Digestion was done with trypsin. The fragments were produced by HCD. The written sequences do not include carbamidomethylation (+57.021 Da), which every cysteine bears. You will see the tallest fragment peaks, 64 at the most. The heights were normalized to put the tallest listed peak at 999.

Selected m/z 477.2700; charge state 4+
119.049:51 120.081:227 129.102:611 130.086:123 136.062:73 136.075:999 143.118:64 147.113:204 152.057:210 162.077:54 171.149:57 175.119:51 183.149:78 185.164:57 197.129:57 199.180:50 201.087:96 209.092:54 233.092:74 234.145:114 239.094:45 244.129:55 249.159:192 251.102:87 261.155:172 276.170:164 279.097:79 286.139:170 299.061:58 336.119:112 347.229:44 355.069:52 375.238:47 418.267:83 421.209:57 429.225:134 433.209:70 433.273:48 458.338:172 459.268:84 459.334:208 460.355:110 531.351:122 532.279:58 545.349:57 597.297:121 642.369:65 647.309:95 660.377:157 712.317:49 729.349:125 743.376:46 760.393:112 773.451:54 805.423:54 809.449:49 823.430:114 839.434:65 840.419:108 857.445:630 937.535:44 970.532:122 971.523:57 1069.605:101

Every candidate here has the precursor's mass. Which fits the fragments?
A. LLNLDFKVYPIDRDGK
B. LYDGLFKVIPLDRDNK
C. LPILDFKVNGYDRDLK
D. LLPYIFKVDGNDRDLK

Option B. Series b and y, matched ions: 1 for A, 9 for B, 1 for C and 2 for D.

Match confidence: high
Fragment annotation:
147.113 y1
261.155 y2
532.279 y4
647.309 y5
760.393 y6
857.445 y7
429.225 y7++
970.532 y8
1069.605 y9
129.102 y1-H2O
130.086 y1-NH3
244.129 y2-NH3
839.434 y7-H2O
840.419 y7-NH3
249.159 a2
251.102 internal YD-CO
276.170 internal FK
279.097 internal YD
286.139 internal DGL
336.119 internal YDG
375.238 internal FKV
433.209 internal DGLF
597.297 internal PLDRD
120.081 immonium F
136.075 immonium Y